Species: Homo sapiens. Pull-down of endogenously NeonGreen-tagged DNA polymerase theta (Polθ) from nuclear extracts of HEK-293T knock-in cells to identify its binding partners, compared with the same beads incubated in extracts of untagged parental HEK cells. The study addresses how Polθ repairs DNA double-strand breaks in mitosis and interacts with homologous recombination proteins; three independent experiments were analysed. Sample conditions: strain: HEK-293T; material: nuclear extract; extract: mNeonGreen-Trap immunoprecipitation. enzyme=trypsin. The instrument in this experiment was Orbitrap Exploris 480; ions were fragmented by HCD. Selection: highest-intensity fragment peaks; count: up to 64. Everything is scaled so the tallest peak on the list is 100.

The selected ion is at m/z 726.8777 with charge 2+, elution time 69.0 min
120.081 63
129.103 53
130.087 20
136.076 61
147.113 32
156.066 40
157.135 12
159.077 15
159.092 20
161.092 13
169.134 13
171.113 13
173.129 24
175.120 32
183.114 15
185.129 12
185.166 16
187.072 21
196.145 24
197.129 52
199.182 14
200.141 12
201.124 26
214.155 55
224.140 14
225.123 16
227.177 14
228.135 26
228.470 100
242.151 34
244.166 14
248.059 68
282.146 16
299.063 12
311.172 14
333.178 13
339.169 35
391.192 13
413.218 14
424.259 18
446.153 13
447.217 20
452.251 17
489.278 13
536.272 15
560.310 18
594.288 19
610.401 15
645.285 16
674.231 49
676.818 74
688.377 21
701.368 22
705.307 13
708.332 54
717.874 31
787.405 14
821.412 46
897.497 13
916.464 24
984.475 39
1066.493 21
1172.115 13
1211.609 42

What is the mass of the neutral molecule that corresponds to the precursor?
Neutral mass = 2 × (m/z − 1.00728) = 1451.741 Da.

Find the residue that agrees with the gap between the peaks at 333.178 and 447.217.
The spacing of 114.039 matches asparagine (N), whose residue mass is 114.043.

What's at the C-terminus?
Lysine, i.e. K.

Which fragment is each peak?
120.081 Imm-F | 136.076 Imm-Y | 214.155 a2 | 708.332 y6 | 129.103 y1-H2O | 821.412 y7 | 1211.609 y11 | 984.475 y8 | 339.169 b4-NH3 | 242.151 b2 | 147.113 y1 | 717.874 precursor-H2O^2+ | 228.135 LGG internal | 447.217 y4 | 130.087 y1-NH3 | 594.288 y5 | 452.251 b5-NH3 | 282.146 b3-NH3 | 225.123 b2-NH3 | 224.140 b2-H2O | 333.178 y3

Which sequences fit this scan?
QLGGLYINFNADK, near certain

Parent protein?
Deoxynucleotidyltransferase terminal-interacting protein 2 (DNTTIP2, Q5QJE6), residues 572 to 584.

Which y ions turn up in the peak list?
y1, y3, y4, y5, y6, y7, y8 and y11.

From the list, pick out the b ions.
b2.

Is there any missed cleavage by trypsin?
None were missed.